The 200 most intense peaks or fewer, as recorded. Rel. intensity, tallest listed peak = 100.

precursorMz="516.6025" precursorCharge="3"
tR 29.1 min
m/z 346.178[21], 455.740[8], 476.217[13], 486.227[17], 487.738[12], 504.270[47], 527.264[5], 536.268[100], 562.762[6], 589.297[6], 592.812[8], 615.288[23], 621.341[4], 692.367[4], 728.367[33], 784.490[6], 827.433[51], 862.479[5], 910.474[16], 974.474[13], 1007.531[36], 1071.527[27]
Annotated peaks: 615.288 (y5), 728.367 (y6), 827.433 (y7), 974.474 (y8), 487.738 (y8²⁺), 1071.527 (y9), 536.268 (y9²⁺), 592.812 (y10²⁺), 910.474 (y8-CH4SO), 455.740 (y8-CH4SO²⁺), 1007.531 (y9-CH4SO), 504.270 (y9-CH4SO²⁺), 527.264 (y9-H2O²⁺), 346.178 (b3-H2O)
Suggested sequence: YSLIPM[Oxidation]VIEHSSR - 99%
Observed mass: 1546.786 Da | Stretches of unproven order: Y1-L3, E9-R13

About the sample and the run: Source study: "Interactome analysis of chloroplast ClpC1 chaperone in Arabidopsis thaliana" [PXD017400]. The sample derives from Arabidopsis thaliana. Proteins were cut into peptides with trypsin. The instrument in this experiment was Q Exactive.